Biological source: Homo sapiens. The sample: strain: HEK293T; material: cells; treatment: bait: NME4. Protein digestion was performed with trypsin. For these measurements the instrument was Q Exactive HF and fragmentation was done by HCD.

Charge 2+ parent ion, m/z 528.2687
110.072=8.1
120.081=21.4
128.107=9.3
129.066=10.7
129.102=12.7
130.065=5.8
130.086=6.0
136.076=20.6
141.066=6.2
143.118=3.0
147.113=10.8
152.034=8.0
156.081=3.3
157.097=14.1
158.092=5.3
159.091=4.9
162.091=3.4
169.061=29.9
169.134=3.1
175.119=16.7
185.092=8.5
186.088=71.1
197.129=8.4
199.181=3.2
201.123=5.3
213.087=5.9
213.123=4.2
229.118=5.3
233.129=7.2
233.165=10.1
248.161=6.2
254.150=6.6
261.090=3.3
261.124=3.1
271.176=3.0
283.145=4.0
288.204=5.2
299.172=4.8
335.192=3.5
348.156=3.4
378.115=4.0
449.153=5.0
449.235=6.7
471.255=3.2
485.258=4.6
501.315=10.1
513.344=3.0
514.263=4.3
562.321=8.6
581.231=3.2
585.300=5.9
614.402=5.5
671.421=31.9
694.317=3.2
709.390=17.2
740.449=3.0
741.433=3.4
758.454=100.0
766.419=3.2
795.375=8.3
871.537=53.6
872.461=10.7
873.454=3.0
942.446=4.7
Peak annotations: 120.081 = immonium F, 129.102 = y1-H2O, 130.086 = y1-NH3, 147.113 = y1, 201.123 = y4-NH3²⁺, 233.165 = a2, 248.161 = y2, 795.375 = y7, 942.446 = y8
What it could be: {"IFDMMAVTK": "more likely than not"}